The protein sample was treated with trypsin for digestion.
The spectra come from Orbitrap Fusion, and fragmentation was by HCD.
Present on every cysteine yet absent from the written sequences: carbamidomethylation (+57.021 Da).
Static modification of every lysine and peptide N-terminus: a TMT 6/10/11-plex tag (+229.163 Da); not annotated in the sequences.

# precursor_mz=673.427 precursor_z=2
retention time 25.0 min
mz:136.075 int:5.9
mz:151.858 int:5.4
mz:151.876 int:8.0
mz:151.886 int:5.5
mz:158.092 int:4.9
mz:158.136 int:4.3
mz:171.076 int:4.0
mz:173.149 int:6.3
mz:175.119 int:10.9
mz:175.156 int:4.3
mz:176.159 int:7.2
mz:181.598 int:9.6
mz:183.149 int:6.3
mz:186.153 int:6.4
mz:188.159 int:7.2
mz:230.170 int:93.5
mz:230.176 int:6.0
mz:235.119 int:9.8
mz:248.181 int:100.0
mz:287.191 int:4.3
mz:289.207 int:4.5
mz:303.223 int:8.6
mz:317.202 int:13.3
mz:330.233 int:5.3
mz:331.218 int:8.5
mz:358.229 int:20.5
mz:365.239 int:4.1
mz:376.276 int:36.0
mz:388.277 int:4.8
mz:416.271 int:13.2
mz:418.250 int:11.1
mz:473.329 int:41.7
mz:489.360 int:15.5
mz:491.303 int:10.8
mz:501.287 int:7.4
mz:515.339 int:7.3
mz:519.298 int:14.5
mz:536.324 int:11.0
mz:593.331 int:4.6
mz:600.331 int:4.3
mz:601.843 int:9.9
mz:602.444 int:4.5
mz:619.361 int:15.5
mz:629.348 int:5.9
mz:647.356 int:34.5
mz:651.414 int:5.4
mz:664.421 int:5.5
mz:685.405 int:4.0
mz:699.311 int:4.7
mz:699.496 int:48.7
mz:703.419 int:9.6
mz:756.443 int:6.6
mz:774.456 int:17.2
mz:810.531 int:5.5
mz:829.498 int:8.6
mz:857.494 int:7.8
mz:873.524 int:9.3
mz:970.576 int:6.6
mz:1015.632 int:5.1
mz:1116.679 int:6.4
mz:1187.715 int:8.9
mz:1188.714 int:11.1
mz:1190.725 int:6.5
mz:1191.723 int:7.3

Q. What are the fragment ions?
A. cleaved tag = 230.170, a1 = 303.223, b1 = 331.218, y1 = 376.276, b2 = 418.250, y2 = 489.360, a3 = 491.303, b3-H2O = 501.287, b3 = 519.298, y3 = 602.444, a4 = 619.361, b4-H2O = 629.348, b4 = 647.356, p-H2O++ = 664.421, y4 = 699.496, y5-NH3 = 810.531, a6 = 829.498, b6 = 857.494, b7 = 970.576, y7 = 1015.632

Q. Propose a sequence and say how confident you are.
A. TSTQPLLK
Match confidence: 0.99

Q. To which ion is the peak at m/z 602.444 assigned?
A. What appears at m/z 602.444 is y3, namely the last 3 residues (LLK), charge 1+.

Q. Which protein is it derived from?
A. Solute carrier family 12 member 2 (Slc12a2, E9PTX9), residues 975 to 982 (other genes whose proteins hold it: 2).

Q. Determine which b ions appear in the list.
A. b1, b2, b3, b4, b6 and b7.

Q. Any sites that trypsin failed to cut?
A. No.